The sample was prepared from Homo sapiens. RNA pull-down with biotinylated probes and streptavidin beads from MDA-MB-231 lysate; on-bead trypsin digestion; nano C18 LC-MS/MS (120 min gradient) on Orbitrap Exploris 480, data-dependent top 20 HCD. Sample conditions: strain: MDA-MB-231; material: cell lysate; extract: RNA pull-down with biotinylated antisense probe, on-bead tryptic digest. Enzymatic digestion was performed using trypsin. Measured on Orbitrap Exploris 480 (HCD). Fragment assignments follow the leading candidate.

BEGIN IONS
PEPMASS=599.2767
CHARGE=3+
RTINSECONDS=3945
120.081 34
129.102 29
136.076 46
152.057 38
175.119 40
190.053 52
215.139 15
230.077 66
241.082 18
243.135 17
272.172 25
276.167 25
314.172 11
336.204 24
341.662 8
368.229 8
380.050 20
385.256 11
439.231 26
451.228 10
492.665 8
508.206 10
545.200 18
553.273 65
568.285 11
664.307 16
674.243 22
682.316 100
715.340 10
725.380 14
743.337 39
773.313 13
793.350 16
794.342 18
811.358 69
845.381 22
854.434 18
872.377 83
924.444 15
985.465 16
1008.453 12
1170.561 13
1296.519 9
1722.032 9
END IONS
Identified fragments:
175.119,y1 +R
276.167,y2 +T
439.231,y3 +Y
553.273,y4 +N
682.316,y5 +E
341.662,y5++
811.358,y6 +E
924.444,y7 +L
336.204,b3 +VVH
451.228,b4 +S[Formyl]
743.337,b6 +YE
872.377,b7 +E
985.465,b8 +L
664.307,y5-H2O
793.350,y6-H2O
715.340,a6
215.139,int. EL-CO
243.135,int. EL
508.206,int. ENYT
545.200,int. HS[Formyl]YE
136.076,immonium Y
Best match: VVHS[Formyl]YEELEENYTR, very likely, 85%
Calculated monoisotopic mass: 1794.8061 Da | Explained intensity: 58% | Backbone bonds with an ion: 10 of 13 | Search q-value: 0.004 | Protein match: Pyruvate carboxylase, mitochondrial (PC, P11498) | Position in protein: 206-219 | Stretches of unproven order: V1-H3, Y5-E6